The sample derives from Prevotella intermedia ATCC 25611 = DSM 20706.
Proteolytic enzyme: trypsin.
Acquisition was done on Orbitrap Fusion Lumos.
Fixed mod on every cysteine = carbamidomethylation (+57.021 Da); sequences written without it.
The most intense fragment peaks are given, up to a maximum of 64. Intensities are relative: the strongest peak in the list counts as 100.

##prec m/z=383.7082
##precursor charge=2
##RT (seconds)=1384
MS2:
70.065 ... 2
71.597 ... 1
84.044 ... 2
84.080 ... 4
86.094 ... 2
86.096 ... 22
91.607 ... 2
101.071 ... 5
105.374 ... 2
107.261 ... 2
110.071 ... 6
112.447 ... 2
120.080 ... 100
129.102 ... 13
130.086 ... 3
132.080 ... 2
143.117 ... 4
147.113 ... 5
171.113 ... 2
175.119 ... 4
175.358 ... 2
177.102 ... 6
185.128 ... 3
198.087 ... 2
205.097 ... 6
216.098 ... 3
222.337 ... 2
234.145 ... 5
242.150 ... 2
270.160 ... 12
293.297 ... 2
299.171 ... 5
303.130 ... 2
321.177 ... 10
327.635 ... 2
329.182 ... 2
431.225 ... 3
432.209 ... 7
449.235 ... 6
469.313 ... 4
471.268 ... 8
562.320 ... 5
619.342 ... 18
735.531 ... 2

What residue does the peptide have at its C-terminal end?
Lysine, K.

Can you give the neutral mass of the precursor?
A neutral mass of 765.402 Da follows from (m/z − 1.00728) × 2.

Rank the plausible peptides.
FGIQSSK
Est. probability: 99%

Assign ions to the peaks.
{"84.044": "imm Q-NH3", "84.080": "imm K-NH3", "86.096": "imm L/I", "101.071": "imm Q", "120.080": "imm F", "129.102": "y1-H2O", "130.086": "y1-NH3", "143.117": "internal GI-CO", "147.113": "y1", "171.113": "internal GI", "177.102": "a2", "198.087": "internal QS-H2O", "205.097": "b2", "216.098": "internal QS", "234.145": "y2", "242.150": "internal IQ", "299.171": "internal GIQ", "303.130": "internal QSS", "321.177": "y3", "329.182": "internal IQS", "431.225": "y4-H2O", "432.209": "y4-NH3", "449.235": "y4", "562.320": "y5", "619.342": "y6"}

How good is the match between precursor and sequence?
Using the theoretical m/z of 383.7083, one obtains an error of -0.3 ppm.

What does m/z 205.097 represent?
Peak m/z 205.097 -> b2: the first 2 residues (FG), charge 1+.

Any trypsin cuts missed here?
No missed cleavages.